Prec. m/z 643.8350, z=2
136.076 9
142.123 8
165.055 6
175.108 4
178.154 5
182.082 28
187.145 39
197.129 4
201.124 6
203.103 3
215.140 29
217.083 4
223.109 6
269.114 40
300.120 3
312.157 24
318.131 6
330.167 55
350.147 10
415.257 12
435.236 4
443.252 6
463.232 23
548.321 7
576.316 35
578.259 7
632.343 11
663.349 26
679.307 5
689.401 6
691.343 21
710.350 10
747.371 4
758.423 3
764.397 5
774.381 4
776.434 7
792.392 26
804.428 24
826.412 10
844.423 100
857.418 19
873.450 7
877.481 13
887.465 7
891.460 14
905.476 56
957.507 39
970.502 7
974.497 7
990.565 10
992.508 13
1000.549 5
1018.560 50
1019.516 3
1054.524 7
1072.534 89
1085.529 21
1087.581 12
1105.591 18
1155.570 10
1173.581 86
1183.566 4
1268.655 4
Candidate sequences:
- ITDLPDHLLSY (confidence 0.99)
Mods: none
Share of listed intensity explained: 80%
Cleavages seen: 10 of 10
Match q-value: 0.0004
Source protein: UBAP1-MVB12-associated (UMA)-domain containing protein 1 (UMAD1, C9J7I0)
Position in protein: 104-114
Protein's organism: Homo sapiens
Observed mass: 1285.655 Da
Order taken from the database: none
Assigned peaks: 136.076 is immonium Y; 182.082 is y(1); 187.145 is a(2); 197.129 is b(2)-H2O; 201.124 is int. LS; 215.140 is b(2); 217.083 is int. TD; 269.114 is y(2); 312.157 is b(3)-H2O; 330.167 is b(3); 350.147 is int. PDH; 415.257 is a(4); 443.252 is b(4); 463.232 is int. LPDH; 576.316 is int. PDHLL; 632.343 is y(5); 663.349 is int. PDHLLS; 747.371 is y(6); 764.397 is a(7); 774.381 is b(7)-H2O; 792.392 is b(7); 826.412 is y(7)-H2O; 844.423 is y(7); 877.481 is a(8); 887.465 is b(8)-H2O; 905.476 is b(8); 957.507 is y(8); 990.565 is a(9); 1000.549 is b(9)-H2O; 1018.560 is b(9); 1054.524 is y(9)-H2O; 1072.534 is y(9); 1087.581 is b(10)-H2O; 1105.591 is b(10); 1155.570 is y(10)-H2O; 1173.581 is y(10)
Likely co-fragmented peptide: TTDLFGRDLSY, charge 2, m/z 644.31; its peaks: 203.103 is b(2); 318.131 is b(3); 710.350 is y(6); 857.418 is y(7); 970.502 is y(8); 1019.516 is b(9); 1085.529 is y(9)

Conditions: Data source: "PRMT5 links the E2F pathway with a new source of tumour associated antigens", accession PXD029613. Organism(s): Homo sapiens. Sample details: strain: HCT116; material: colon cancer cells. The peptides were measured without protease digestion. MS/MS acquired on Orbitrap Fusion Lumos.